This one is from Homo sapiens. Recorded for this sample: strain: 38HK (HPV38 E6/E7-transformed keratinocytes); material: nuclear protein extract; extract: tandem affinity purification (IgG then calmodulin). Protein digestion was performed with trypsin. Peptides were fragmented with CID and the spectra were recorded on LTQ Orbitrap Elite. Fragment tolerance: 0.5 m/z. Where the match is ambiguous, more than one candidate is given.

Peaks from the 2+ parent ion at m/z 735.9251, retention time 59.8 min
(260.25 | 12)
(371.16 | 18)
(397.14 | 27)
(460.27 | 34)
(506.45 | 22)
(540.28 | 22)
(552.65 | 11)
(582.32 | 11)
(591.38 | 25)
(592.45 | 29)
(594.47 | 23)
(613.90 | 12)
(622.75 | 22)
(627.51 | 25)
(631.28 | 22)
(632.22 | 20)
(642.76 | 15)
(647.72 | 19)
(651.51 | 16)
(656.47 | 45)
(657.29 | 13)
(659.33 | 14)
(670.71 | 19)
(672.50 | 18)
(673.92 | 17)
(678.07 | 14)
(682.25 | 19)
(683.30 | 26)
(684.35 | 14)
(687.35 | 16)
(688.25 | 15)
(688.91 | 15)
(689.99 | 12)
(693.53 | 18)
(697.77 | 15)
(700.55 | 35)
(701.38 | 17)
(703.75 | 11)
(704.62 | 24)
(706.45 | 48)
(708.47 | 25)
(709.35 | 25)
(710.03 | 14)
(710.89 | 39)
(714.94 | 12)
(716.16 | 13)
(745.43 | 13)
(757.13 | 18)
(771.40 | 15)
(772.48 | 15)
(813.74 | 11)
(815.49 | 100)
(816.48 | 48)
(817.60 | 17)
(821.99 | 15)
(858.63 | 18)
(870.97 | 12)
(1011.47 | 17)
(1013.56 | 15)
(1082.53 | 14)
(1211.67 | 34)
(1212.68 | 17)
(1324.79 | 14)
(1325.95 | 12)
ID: [Carbamidomethyl]-RNVIFQPVAELK (0.35)
Neutral mass: 1469.836 Da
Peak identities:
260.25 y2
460.27 y4
540.28 b4
656.47 y6
657.29 y6 isotope
659.33 a5
687.35 b5
815.49 b6
816.48 b6 isotope
1011.47 b8
1082.53 b9
1211.67 b10
1212.68 b10 isotope
1324.79 b11
1325.95 b11 isotope